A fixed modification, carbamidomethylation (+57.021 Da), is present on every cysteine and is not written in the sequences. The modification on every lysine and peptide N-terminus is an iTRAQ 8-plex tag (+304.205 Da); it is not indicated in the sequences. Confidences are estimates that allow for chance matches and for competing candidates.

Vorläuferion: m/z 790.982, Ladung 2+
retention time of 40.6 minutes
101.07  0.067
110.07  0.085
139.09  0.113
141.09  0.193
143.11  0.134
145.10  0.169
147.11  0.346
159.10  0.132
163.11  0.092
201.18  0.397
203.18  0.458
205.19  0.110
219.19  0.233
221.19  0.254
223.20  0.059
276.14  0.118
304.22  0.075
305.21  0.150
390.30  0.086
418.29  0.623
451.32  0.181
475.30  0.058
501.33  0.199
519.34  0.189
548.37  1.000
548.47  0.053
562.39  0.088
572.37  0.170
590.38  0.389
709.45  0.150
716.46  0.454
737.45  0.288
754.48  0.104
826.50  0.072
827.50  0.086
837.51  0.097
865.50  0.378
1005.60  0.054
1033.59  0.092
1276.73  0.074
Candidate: LTAFQPAPK 0.99
Calculated monoisotopic mass: 1579.9547 Da
Intensity explained: 59%
Residues the ladder does not order: P6-A7
Ion assignments: immonium Q (101.07); int FQ (276.14); cleaved tag (305.21); a1 (390.30); b1 (418.29); y1 (451.32); b2-18 (501.33); b2 (519.34); y2 (548.37); a3 (562.39); b3-18 (572.37); b3 (590.38); a4 (709.45); y4 (716.46); b4 (737.45); a5 (837.51); b5 (865.50); a7 (1005.60); b7 (1033.59)

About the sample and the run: Derived from Capra hircus. The sample: strain: Anhui white goat; material: ovary; itraq mix: prepubertal and pubertal ovaries. Protein digestion was performed with trypsin. The measurements were made on Q Exactive HF.